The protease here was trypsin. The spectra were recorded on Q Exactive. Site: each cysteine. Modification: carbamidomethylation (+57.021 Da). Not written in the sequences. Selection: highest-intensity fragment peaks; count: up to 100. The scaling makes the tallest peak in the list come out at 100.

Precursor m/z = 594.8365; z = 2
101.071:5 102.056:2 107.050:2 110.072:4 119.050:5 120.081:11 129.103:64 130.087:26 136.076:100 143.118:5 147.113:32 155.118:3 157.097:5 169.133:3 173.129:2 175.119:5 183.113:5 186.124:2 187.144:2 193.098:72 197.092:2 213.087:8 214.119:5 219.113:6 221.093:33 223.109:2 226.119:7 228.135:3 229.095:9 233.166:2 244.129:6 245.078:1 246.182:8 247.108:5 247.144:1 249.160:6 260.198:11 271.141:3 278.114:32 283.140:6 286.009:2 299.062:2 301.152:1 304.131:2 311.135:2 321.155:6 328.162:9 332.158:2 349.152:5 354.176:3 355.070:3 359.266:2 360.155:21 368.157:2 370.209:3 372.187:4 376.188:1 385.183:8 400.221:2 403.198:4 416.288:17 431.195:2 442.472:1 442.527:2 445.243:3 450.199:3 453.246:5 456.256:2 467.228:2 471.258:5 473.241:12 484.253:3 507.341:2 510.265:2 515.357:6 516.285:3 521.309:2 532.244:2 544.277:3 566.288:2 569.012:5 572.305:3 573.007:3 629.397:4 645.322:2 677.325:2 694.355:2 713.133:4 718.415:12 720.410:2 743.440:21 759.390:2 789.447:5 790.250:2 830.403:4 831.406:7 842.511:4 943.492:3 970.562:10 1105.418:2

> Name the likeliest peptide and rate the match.
VGDKAPDFLVK
Certainty: 0.99

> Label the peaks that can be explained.
120.08 → imm(F)
129.10 → a2
130.09 → y1-17
147.11 → y1
157.10 → b2
244.13 → a3
246.18 → y2
301.15 → internal GDK
359.27 → y3
360.16 → internal PDF
372.19 → internal GDKA
376.19 → internal DFL
400.22 → b4
431.20 → internal APDF
453.25 → b5-18
471.26 → b5
473.24 → internal PDFL
572.31 → internal PDFLV
718.42 → y6
789.45 → y7
830.40 → b8
943.49 → b9

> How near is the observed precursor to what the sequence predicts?
The computed m/z is 594.8348; the error is therefore +2.9 ppm.

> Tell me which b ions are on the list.
b2, b4, b5, b8 and b9.

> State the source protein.
Thiol peroxidase (FUT82_11250, A0AAE6IV94, Treponema phagedenis), residues 19 to 29 (shared; other genes: 1).

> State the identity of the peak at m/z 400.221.
m/z 400.221 corresponds to b4, i.e. the first 4 residues (VGDK), charge 1+.